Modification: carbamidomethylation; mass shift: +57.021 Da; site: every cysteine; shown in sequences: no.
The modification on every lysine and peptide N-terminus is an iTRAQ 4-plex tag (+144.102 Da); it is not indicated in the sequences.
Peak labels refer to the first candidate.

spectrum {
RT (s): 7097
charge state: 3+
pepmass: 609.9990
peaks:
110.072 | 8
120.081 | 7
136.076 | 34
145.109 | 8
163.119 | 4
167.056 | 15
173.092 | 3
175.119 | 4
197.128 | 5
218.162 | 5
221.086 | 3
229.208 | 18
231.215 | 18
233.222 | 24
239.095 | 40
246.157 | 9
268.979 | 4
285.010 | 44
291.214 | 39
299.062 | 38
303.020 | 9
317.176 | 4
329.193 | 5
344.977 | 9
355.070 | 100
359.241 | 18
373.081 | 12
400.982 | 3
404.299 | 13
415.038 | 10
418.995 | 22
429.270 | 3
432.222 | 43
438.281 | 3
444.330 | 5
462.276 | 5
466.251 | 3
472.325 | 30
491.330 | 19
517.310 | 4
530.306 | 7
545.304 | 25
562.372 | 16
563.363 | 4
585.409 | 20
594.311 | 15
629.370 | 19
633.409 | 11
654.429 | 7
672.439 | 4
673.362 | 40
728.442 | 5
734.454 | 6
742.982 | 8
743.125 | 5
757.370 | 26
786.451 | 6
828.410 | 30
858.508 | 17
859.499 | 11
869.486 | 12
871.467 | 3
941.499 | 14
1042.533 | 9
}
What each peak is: 175.12 [y1 +R], 329.19 [y3 +GP], 466.25 [y4 +H], 594.31 [y6 +GA], 757.37 [y7 +Y], 828.41 [y8 +A], 941.50 [y9 +L], 1042.53 [y10 +T], 246.16 [b1 +T], 432.22 [b3 +AD], 545.30 [b4 +I], 673.36 [b5 +Q], 786.45 [b6 +L], 869.49 [b7-H2O], 218.16 [a1], 517.31 [a4], 110.07 [imm. H], 136.08 [imm. Y], 145.11 [tag ion]
Plausible peptides: {"TADIQLTLAYGAHGPR": "firm"}
Modifications: only the fixed ones; Explained intensity: 31%; Cleavages seen: 12 of 15; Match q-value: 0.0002; Residues whose order the peaks leave open: A2-D3, G11-A12, G14-P15
Likely interfering peptide: TIILSEGYATAASIK [z=3] - 291.21 [y1], 359.24 [b2], 404.30 [y2], 472.33 [b3], 491.33 [y3], 585.41 [b4], 633.41 [y5], 672.44 [b5], 734.45 [y6], 858.51 [b7]

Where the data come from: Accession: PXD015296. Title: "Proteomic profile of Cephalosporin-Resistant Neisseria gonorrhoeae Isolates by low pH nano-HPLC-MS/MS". This sample is of Neisseria gonorrhoeae origin. The sample: material: cells; medium: GC agar; time: 20 h growth; extract: whole-cell lysate, tryptic peptides; itraq channels: reference strain ATCC 49226 (114) and three cephalosporin-resistant clinical isolates (115, 116, 117). Proteolytic enzyme: trypsin. Measurements were performed with Q Exactive as the instrument.